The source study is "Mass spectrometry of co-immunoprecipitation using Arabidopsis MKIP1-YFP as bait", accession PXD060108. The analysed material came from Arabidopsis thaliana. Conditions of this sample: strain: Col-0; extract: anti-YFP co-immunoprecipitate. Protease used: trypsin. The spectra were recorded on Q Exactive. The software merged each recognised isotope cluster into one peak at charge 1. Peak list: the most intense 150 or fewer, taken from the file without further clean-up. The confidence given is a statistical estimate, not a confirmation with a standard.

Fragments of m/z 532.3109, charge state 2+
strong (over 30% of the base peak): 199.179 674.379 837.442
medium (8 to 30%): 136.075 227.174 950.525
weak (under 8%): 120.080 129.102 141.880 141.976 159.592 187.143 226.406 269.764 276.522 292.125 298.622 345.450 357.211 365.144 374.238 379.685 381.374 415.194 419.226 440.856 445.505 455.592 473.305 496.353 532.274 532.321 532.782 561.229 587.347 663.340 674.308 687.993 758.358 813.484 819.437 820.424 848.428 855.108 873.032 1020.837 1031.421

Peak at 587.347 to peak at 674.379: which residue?
It works out to 87.032, which fits serine (S) (residue mass 87.032).

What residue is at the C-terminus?
It is lysine (K).

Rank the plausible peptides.
LLYSNVNLK (99%)

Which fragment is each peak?
y1-H2O (129.102), Imm-Y (136.075), a2 (199.179), b2 (227.174), y3-NH3 (357.211), int. YSN (365.144), y3 (374.238), int. SNVN (415.194), y7²⁺ (419.226), y4 (473.305), y5 (587.347), y6 (674.379), y7-H2O (819.437), y7 (837.442), y8 (950.525)

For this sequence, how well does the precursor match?
m/z (calc) = 532.3109; error = -0.1 ppm.

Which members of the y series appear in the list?
y3, y4, y5, y6, y7 and y8.

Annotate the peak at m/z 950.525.
The peak at m/z 950.525 is assigned to y8, which represents the last 8 residues (LYSNVNLK), charge 1+.

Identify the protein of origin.
DNA damage-binding protein 1a (DDB1A, Q9M0V3), residues 660 to 668 (not unique: other genes encoding it, 4).